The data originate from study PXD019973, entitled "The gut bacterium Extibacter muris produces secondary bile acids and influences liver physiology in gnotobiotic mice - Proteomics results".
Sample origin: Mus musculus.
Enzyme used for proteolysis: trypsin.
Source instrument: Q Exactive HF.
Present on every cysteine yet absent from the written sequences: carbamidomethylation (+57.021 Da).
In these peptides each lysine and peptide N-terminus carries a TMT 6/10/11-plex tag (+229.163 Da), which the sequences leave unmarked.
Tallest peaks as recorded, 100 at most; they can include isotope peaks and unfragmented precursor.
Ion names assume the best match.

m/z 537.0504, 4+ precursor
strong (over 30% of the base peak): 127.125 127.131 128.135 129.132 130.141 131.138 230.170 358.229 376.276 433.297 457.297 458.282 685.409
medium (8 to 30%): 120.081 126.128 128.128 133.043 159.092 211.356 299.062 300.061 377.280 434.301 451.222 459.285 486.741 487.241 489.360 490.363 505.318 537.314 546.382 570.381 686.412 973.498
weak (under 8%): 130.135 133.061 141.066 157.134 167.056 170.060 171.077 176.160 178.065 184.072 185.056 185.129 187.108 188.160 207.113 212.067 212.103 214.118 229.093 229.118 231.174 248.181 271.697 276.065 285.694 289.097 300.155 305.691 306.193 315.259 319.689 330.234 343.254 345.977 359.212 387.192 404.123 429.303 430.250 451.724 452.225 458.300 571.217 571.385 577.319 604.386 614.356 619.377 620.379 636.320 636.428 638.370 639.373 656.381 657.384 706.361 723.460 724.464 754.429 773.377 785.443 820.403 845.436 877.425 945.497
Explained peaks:
reporter ion 126.128
reporter ion 127.125
reporter ion 127.131
reporter ion 128.128
reporter ion 128.135
reporter ion 129.132
reporter ion 130.135
reporter ion 130.141
reporter ion 131.138
immonium C(cam) 133.043
internal LA-CO 157.134
internal LA 185.129
internal VN 214.118
internal NN 229.093
internal ID 229.118
tag ion 230.170
tag ion 13C 231.174
internal DC 276.065
internal CQ 289.097
internal LAD 300.155
a1 330.234
b1 358.229
y1 376.276
y1 13C 377.280
internal DCQ 404.123
a2 429.303
y2 433.297
y2 13C 434.301
b2 457.297
b2 13C 458.300
y3 546.382
b3 570.381
b3 13C 571.385
b4 685.409
b4 13C 686.412
b5 845.436
a6 945.497
b6 973.498
Hits: {"QVIDCQLADVNNLGK": "99%"}
Molecular formula: C86[13C]8H159N23[15N]2O29S
Mass error: +2.8 ppm
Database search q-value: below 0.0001
From protein: Cytosol aminopeptidase (Lap3, Q9CPY7)
Organism: Mus musculus
Precursor neutral mass: 2144.172 Da
Order not shown by the fragments: L7-N12